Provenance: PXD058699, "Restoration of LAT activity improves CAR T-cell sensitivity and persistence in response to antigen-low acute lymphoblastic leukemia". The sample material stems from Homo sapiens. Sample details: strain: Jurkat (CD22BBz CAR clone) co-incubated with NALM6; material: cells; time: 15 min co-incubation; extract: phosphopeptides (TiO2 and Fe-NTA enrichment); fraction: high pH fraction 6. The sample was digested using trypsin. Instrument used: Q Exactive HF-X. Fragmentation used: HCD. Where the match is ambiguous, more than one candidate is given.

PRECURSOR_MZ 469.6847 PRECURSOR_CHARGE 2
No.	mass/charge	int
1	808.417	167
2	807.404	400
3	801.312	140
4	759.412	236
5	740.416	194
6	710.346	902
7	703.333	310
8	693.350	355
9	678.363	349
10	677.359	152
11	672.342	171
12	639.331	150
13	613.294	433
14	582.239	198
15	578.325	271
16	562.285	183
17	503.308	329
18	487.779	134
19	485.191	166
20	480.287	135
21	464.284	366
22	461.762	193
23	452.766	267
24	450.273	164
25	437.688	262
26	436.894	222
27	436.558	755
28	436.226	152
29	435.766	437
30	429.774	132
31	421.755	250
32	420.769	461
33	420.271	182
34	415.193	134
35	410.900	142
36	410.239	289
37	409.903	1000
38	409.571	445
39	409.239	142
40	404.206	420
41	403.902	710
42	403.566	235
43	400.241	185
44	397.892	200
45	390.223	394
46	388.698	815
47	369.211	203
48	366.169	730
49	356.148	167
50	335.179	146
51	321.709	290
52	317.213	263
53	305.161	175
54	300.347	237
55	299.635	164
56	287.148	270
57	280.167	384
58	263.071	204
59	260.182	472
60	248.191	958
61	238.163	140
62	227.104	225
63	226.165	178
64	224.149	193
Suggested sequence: M(ox)DNFS(ph)PK(+4) [strong, 85%]
Modifications: oxidation on M1, phosphorylation on S5 and a SILAC label on K7
Molecular formula: C36H52[2H]4N9O16PS
Matched intensity: 14%
Protein match: E3 ubiquitin-protein ligase Topors (TOPORS, Q9NS56)
Position in protein: 77-83
Observed mass: 937.355 Da
Fragment matches: 248.191 is y2, 464.284 is y4-H3PO4, 693.350 is y6-H3PO4, 578.325 is y5-H3PO4, 317.213 is y3-H3PO4, 437.688 is prec-CH4SO++, 263.071 is b2, 415.193 is y3